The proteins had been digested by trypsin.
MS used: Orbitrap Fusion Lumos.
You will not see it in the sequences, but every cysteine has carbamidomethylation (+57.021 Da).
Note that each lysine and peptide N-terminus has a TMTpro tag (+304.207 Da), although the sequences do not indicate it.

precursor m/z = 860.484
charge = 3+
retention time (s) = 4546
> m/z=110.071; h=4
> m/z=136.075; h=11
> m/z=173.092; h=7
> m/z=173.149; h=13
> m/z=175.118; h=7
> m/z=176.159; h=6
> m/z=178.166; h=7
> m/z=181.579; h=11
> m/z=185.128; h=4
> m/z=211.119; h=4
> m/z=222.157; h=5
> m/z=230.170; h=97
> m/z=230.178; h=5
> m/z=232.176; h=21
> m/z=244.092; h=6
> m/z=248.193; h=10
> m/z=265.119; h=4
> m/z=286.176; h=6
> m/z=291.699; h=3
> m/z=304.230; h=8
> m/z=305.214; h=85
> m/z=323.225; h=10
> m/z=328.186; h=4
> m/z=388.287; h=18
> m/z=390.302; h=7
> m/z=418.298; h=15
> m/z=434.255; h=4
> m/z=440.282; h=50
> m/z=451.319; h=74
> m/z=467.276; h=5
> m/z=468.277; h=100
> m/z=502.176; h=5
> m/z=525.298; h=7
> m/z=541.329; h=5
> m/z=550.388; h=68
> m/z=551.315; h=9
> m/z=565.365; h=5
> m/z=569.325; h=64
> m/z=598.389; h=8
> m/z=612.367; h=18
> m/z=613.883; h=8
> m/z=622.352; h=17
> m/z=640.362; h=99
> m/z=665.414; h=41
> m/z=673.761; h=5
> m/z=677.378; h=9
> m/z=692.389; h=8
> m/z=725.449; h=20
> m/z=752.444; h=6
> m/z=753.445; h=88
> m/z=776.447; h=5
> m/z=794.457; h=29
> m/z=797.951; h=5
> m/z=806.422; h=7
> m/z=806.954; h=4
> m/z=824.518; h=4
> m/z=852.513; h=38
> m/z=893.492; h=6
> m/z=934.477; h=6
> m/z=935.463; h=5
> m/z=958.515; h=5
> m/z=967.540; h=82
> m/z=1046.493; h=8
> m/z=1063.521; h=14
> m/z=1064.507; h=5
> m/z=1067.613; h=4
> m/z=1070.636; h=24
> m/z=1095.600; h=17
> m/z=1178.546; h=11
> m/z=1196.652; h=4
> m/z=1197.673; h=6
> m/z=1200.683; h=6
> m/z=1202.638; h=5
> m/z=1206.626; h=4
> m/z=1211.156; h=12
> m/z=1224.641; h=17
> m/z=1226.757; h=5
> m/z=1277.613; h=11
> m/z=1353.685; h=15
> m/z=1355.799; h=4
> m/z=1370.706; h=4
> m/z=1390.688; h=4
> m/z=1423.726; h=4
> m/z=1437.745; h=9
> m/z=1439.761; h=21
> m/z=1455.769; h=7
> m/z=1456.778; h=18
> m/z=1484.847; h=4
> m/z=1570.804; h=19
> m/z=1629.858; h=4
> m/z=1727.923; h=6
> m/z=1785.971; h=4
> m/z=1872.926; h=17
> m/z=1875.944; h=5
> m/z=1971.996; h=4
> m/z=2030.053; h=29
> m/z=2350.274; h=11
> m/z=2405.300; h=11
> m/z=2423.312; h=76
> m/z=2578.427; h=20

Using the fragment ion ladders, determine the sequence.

The neutral mass calculated from the precursor m/z 860.484 and charge 3+ is 2578.430 Da.

The y ions, taken from the C-terminus, build up from water plus a proton (19.018):
y1 451.319: +432.301 = K(+304.21)
y2 550.388: +99.069 = V
y3 665.414: +115.026 = D
y4 794.457: +129.043 = E
y5 1226.757: +432.300 = K(+304.21)
y6 1355.799: +129.042 = E
y7 1484.847: +129.048 = E
y9 1727.923: +243.076 = possibly D + Q, or E + N (order not shown)
Spacing between the final y ion and MH+: 851.51 = a gap (residues unknown)

b ions: N-terminus first, starting mass one proton (1.007):
b1 468.277: +467.270 = Y with the terminal +304.21
b2 569.325: +101.048 = T
b3 640.362: +71.037 = A
b4 753.445: +113.083 = L/I
b5 852.513: +99.068 = V
b6 967.540: +115.027 = D
b7 1095.600: +128.060 = Q
b8 1224.641: +129.041 = E
b9 1353.685: +129.044 = E
b10 1785.971: +432.286 = K(+304.21)
b12 2030.053: +244.082 = possibly D + E, or M(+15.99) + P (order not shown)
What remains between the final b ion and the whole peptide (MH+, less water)? 531.37 = possibly K(+304.21) + V (order not shown)

The peptide YTALVDQEEKEDVK is the match, with a theoretical mass of 2578.431 Da. Caveat: nothing in these steps tells L from I.

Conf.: 99%
Ions assigned:
- b1, 468.277
- b3, 640.362
- b4, 753.445
- intact tag, 305.214
- b6, 967.540
- y1, 451.319
- y2, 550.388
- b2, 569.325
- a1, 440.282
- y3, 665.414
- b5, 852.513
- b12, 2030.053
- y4, 794.457
- a4, 725.449
- a3, 612.367
- b8, 1224.641
- b7, 1095.600
- b3-18, 622.352
- b9, 1353.685
- Y immonium, 136.075
- b2-18, 551.315
- int. KED, 677.378
- y5^2+, 613.883
- int. EKED, 806.422
- int. TA, 173.092
- b10^2+, 893.492
- y9, 1727.923
- int. DQ, 244.092
- int. TAL, 286.176
- y4-18, 776.447
- y5, 1226.757
- y8-18^2+, 797.951
- a2, 541.329
- int. DQEE, 502.176
- y7, 1484.847
- a8, 1196.652
- int. LVD, 328.186
- y6, 1355.799
- int. AL, 185.128
- a5, 824.518
- y8^2+, 806.954
- b8-18, 1206.626
- b10, 1785.971